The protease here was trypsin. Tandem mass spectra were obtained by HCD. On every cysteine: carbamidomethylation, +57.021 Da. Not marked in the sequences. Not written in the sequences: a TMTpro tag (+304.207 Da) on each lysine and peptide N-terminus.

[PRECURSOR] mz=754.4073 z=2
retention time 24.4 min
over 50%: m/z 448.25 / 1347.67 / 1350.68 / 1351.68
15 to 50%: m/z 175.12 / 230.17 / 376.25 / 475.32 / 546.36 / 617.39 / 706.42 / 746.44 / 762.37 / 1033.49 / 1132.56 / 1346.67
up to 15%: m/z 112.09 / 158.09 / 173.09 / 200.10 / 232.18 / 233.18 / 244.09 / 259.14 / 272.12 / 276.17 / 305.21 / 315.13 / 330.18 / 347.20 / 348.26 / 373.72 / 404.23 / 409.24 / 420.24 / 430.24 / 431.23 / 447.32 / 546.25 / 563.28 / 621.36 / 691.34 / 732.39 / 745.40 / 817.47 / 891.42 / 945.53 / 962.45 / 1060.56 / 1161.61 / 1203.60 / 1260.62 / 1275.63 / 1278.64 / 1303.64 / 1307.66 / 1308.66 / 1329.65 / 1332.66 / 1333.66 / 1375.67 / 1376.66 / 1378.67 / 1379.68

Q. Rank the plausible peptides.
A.
1. AVAAEAQDTATR (secure)

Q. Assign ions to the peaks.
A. {"112.09": "R-NH3 immonium", "158.09": "y1-NH3", "173.09": "int TA", "175.12": "y1", "200.10": "int AQ", "244.09": "int QD", "259.14": "y2-NH3", "272.12": "int AAE", "276.17": "y2", "305.21": "cleaved tag", "315.13": "int AQD", "330.18": "y3-NH3", "347.20": "y3", "348.26": "a1", "376.25": "b1", "430.24": "y4-H2O", "431.23": "y4-NH3", "447.32": "a2", "448.25": "y4", "475.32": "b2", "546.25": "y5-NH3", "546.36": "b3", "563.28": "y5", "617.39": "b4", "691.34": "y6", "745.40": "precursor-H2O 2+", "746.44": "b5", "762.37": "y7", "817.47": "b6", "891.42": "y8", "945.53": "b7", "962.45": "y9", "1033.49": "y10", "1060.56": "b8", "1132.56": "y11", "1161.61": "b9"}